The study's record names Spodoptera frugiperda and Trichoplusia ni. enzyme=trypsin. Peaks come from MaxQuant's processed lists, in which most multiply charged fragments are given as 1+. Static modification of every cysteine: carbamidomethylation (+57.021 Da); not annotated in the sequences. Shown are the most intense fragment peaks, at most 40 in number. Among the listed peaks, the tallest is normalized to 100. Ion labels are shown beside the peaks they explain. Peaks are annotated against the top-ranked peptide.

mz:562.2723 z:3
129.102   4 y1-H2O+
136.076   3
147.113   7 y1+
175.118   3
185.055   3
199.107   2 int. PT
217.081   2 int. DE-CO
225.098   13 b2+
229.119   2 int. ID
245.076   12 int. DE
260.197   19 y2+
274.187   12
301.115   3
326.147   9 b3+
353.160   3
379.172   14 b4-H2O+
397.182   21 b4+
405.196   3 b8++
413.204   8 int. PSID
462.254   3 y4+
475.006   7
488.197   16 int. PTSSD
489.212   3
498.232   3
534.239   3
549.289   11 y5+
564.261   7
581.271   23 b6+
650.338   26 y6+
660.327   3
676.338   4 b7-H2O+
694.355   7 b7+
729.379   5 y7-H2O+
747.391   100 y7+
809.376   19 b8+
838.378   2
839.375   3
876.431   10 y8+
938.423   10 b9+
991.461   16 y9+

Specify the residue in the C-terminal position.
Lysine, written K.

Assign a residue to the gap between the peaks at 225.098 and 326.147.
Gap of 101.049 observed, consistent with residue mass 101.048 for threonine (T).

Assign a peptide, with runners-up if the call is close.
SHTAPSIDEPTSSDIK (99%)

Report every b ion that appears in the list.
b2, b3, b4, b6, b7, b8 and b9.

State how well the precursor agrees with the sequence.
theoretical_mz=562.2723; error=-0.1 ppm.

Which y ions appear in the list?
y1, y2, y4, y5, y6, y7, y8 and y9.

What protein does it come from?
Coiled-coil domain-containing protein R3HCC1L isoform X1 (LOC113499717, A0A7E5W632, Trichoplusia ni), residues 123 to 138.